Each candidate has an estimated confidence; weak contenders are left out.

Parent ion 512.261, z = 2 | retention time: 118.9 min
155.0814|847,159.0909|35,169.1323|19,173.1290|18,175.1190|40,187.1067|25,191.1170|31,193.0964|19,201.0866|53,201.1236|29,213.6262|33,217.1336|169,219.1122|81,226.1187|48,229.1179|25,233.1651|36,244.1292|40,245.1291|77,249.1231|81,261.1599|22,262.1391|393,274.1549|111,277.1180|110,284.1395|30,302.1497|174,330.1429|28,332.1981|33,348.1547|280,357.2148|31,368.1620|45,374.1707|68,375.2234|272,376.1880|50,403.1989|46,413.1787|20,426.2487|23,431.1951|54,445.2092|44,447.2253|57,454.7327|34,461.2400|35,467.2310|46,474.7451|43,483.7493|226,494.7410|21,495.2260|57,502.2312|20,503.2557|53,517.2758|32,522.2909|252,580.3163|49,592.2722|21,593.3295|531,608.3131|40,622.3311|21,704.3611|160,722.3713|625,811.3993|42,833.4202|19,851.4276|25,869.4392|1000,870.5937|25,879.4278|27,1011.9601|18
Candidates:
* GPFEAFLDK | 99%
Mods: none; Monoisotopic mass: 1022.5073 Da; Backbone bonds with an ion: 7 of 8; Species: Aquifex aeolicus; Specificity: one end was not made by the enzyme
Interpreted peaks: 869.4392 y7; 155.0814 b2; 722.3713 y6; 593.3295 y5; 262.1391 y2; 348.1547 int. FEA; 375.2234 y3; 522.2909 y4; 483.7493 y8++; 302.1497 b3; 217.1336 int. PF-CO; 704.3611 y6-H2O; 274.1549 a3; 277.1180 int. FE; 249.1231 int. FE-CO; 219.1122 int. AF; 245.1291 int. PF; 374.1707 int. PFE; 447.2253 int. AFLD; 495.2260 int. FEAF; 431.1951 b4; 503.2557 p-H2O++; 201.0866 int. EA; 376.1880 int. FLD; 403.1989 a4; 445.2092 int. PFEA; 474.7451 y8-H2O++; 244.1292 y2-H2O; 233.1651 int. FL-CO; 461.2400 int. EAFL; 332.1981 int. AFL; 191.1170 int. AF-CO; 357.2148 y3-H2O; 284.1395 b3-H2O; 201.1236 int. LD-CO; 330.1429 int. FEA-H2O; 229.1179 int. LD; 851.4276 y7-H2O; 261.1599 int. FL; 592.2722 int. PFEAF; 502.2312 b5; 413.1787 b4-H2O

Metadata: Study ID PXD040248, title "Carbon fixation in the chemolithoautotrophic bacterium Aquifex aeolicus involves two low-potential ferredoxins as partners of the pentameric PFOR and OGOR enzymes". The biological source of the sample is Aquifex aeolicus. Recorded for this sample: strain: VF5; material: cells; medium: SME mineral medium with thiosulfate under H2/CO2; time: late exponential phase; extract: total protein extract (5% SDS), S-Trap digestion. Proteins were cut into peptides with trypsin. Note that the data were acquired on Q Exactive with HCD fragmentation.